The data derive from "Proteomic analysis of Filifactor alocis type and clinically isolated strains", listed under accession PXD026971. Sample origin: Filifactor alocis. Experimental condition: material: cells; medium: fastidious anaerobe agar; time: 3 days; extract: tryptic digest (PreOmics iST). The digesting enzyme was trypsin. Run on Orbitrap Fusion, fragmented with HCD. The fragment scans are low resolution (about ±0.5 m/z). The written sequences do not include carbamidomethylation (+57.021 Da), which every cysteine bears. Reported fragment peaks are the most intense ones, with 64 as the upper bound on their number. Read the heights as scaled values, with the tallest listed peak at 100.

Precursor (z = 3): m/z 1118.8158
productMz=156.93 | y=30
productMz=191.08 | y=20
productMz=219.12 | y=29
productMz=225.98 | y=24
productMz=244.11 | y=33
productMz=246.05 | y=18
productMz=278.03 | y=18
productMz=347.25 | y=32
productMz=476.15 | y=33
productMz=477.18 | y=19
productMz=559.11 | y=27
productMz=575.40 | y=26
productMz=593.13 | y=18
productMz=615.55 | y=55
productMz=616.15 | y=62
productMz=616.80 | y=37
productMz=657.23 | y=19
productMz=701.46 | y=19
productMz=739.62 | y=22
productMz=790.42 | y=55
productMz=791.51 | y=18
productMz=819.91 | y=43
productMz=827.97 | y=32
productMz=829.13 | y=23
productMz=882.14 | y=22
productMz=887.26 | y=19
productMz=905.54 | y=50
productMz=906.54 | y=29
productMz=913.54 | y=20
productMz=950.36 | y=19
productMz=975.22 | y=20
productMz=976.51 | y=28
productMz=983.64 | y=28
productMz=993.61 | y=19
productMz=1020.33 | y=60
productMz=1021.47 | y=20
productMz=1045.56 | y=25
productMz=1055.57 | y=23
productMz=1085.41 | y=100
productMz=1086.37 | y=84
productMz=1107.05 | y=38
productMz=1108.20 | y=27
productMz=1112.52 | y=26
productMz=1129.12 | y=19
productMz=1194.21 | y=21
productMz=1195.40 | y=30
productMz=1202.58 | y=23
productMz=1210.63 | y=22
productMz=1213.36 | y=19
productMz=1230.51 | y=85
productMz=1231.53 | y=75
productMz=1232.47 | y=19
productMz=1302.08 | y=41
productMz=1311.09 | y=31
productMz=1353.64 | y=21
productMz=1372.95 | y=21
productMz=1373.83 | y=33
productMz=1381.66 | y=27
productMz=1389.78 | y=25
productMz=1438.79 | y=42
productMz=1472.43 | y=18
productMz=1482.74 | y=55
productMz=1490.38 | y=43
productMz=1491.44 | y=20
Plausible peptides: {"GVSM[Oxidation]SDGTTDFQETAGDYNMPIDDSKVEEAK selected as M+1": 0.80, "anything else": 0.20}
Assigned peaks:
347.25	y3+
476.15	y4+
575.40	y5+
790.42	y7+
905.54	y8+
1020.33	y9+
1230.51	y11+
819.91	y14++
1194.21	y21++
1302.08	y23++
1438.79	y26++
156.93	b2+
244.11	b3+
593.13	b6+
1472.43	b14+
225.98	b3-H2O+
1112.52	parent-H2O+++
791.51	y7+ iso1
906.54	y8+ iso1
1021.47	y9+ iso1
1231.53	y11+ iso1